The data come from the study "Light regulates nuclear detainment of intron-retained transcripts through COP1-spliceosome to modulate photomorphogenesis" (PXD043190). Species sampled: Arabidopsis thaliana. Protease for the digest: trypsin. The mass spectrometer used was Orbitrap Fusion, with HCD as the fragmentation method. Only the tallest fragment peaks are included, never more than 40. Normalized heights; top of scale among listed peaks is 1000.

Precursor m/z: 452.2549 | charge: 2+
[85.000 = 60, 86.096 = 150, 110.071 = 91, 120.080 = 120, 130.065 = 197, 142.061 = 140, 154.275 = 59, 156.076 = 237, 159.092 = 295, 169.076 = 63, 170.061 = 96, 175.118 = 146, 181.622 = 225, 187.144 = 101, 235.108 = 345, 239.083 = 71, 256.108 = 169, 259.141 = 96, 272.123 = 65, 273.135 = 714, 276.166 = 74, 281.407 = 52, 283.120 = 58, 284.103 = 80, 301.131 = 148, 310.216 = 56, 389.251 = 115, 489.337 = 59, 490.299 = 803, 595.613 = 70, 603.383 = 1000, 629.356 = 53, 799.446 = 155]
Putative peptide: NWLTITR
Estimated confidence: 99%
Mods: none | Formula: C41H66N12O11 | Theoretical neutral mass: 902.4974 Da | Mass error: -2.4 ppm | Bonds covered: 5 of 6 | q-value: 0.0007 | Source protein: Photosystem I assembly protein Ycf3 (ycf3, P61843) | Residues: 159-165 | Peptide ends: one end was not made by the enzyme | Stretches of unproven order: N1-W2
Peak labels: 86.096 (imm. L/I), 159.092 (imm. W), 175.118 (y1), 259.141 (y2-NH3), 273.135 (a2), 276.166 (y2), 283.120 (b2-H2O), 284.103 (b2-NH3), 301.131 (b2), 389.251 (y3), 490.299 (y4), 603.383 (y5)